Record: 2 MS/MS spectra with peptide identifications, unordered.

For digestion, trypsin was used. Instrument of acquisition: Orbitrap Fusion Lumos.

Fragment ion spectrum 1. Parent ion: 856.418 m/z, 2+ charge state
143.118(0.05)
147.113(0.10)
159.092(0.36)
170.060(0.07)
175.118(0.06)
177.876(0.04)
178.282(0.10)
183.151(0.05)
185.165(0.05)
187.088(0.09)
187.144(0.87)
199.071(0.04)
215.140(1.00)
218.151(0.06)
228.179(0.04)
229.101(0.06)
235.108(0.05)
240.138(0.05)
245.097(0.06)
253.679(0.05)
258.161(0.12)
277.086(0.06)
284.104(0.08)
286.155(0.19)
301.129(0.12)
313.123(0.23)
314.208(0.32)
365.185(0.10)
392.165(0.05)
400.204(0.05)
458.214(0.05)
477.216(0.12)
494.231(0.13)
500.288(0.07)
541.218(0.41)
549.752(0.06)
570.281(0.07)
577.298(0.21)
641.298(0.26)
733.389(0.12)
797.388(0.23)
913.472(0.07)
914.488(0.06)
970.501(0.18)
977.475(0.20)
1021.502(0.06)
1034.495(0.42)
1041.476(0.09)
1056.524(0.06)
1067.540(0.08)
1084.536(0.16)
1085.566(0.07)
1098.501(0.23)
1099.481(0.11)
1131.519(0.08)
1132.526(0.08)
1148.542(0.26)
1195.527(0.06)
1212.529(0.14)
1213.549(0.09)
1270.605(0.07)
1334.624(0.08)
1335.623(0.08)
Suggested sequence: TIVWNGPM(ox)GVFEM(ox)AK
Confidence in the match: 0.99
Lower-ranked matches: none close
Bonds covered: 11 of 14
Neutral mass: 1710.821 Da
Annotated peaks: 147.11 y1 | 159.09 immonium W | 187.14 a2 | 215.14 b2 | 218.15 y2 | 245.10 internal-PM(ox) | 258.16 internal-VW-CO | 277.09 internal-EM(ox) | 286.16 internal-VW | 301.13 internal-WN | 314.21 b3 | 365.19 y3 | 494.23 y4 | 500.29 b4 | 549.75 y10(2+) | 577.30 y5-CH4SO | 641.30 y5 | 733.39 y7-CH4SO | 797.39 y7 | 977.48 y9-CH4SO | 1034.50 y10-CH4SO | 1041.48 y9 | 1098.50 y10 | 1148.54 y11-CH4SO | 1334.62 y12-CH4SO | 1335.62 y12-CH4SO 13C

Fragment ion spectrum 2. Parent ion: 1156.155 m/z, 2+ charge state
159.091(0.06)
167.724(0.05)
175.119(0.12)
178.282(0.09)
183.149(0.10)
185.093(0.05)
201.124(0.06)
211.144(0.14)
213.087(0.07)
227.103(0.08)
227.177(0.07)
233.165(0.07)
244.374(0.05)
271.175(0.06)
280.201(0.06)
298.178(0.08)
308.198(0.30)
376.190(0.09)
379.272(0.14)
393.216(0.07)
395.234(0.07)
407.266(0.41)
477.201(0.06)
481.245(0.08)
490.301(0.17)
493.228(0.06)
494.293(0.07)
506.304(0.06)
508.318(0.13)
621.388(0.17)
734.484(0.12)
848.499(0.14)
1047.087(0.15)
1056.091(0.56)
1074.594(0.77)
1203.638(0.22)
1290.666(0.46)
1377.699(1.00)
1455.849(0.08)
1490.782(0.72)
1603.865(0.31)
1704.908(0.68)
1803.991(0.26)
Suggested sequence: LSPPLVTLLSSEPEVQYVALR
Confidence in the match: 0.99
Lower-ranked matches: none close
Bonds covered: 13 of 20
Neutral mass: 2310.295 Da
Annotated peaks: 175.12 y1 | 183.15 internal-PL-CO | 185.09 internal-SP | 201.12 b2 | 211.14 internal-PL | 227.10 internal-EP | 227.18 internal-LL | 271.18 y2-NH3 | 298.18 b3 | 308.20 internal-PPL | 395.23 b4 | 407.27 internal-PPLV | 490.30 b5-H2O | 508.32 b5 | 848.50 y7 | 1047.09 y19-H2O(2+) | 1056.09 y19(2+) | 1074.59 y9 | 1203.64 y10 | 1290.67 y11 | 1377.70 y12 | 1490.78 y13 | 1603.87 y14 | 1704.91 y15 | 1803.99 y16